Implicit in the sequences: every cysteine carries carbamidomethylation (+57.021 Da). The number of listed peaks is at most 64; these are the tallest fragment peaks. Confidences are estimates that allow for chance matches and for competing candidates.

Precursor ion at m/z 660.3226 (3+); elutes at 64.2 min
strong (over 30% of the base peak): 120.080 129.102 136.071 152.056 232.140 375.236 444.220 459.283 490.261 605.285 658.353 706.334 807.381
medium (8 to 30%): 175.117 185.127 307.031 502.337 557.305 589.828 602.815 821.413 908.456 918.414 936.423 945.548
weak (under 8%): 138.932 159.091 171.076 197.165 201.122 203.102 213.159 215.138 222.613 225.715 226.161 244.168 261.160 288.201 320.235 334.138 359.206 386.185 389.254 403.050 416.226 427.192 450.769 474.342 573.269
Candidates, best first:
- KLFIGGLS[+79.9663]FETTDDSLR (almost certain, 99%)
Molecular formula: C85H136N21O31P | Protein match: Heterogeneous nuclear ribonucleoprotein A3 (HNRNPA3, P51991) | Position in protein: 36-52 | Organism: Homo sapiens | Precursor neutral mass: 1977.946 Da
Annotation:
| m/z | ion |
|---|---|
| 175.117 | y(1) |
| 288.201 | y(2) |
| 375.236 | y(3) |
| 490.261 | y(4) |
| 605.285 | y(5) |
| 706.334 | y(6) |
| 807.381 | y(7) |
| 936.423 | y(8) |
| 389.254 | b(3) |
| 502.337 | b(4) |
| 918.414 | y(8)-H2O |
| 945.548 | b(9)-H3PO4 |
| 474.342 | a(4) |
| 201.122 | int(SL) |
| 203.102 | int(TT) |
| 261.160 | int(LF) |
| 120.080 | immonium F |

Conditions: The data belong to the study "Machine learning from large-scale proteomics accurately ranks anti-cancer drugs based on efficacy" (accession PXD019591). Organism(s): Homo sapiens. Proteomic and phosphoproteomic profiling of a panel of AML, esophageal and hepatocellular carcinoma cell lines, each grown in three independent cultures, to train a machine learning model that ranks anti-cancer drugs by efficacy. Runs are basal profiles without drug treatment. The enzyme used for digestion was trypsin. The instrument in this experiment was Q Exactive Plus.